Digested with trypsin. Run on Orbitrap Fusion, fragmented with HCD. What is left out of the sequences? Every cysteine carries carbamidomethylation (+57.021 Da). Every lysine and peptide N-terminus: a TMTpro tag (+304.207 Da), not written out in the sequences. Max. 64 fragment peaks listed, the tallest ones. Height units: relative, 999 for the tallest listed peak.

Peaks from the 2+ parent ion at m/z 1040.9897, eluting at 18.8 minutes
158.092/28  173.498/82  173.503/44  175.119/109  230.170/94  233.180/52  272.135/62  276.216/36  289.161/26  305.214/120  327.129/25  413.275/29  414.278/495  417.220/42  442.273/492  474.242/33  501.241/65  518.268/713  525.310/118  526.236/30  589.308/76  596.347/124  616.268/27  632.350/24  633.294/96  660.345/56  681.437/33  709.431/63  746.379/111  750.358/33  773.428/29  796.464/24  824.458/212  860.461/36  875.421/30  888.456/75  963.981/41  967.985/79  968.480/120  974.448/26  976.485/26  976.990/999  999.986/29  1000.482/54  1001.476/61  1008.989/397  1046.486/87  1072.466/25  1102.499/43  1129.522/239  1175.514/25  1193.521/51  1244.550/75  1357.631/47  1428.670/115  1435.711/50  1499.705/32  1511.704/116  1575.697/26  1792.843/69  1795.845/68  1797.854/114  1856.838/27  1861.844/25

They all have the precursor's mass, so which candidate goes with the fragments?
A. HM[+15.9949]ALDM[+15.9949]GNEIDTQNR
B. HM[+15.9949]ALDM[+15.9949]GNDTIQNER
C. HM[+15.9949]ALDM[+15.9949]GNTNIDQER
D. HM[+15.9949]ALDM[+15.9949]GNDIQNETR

Choice A, HM[+15.9949]ALDM[+15.9949]GNEIDTQNR.

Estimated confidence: secure, 99%
Explained peaks:
y1	175.119
y2	289.161
y3	417.220
y4	518.268
y5	633.294
y6	746.379
y7	875.421
y9	1046.486
y10	1193.521
b1	442.273
b2	589.308
b3	660.345
b4	773.428
b5	888.456
y1-NH3	158.092
y2-NH3	272.135
y4-NH3	501.241
y5-NH3	616.268
y10-CH4SO	1129.522
y10-H2O	1175.514
y11-CH4SO	1244.550
y12-CH4SO	1357.631
y13-CH4SO	1428.670
y14-CH4SO	1575.697
b2-CH4SO	525.310
b3-CH4SO	596.347
b4-CH4SO	709.431
b5-CH4SO	824.458
b11-CH4SO	1499.705
a1	414.278
a3	632.350
a5	860.461
precursor-CH4SO++	1008.989
tag ion	305.214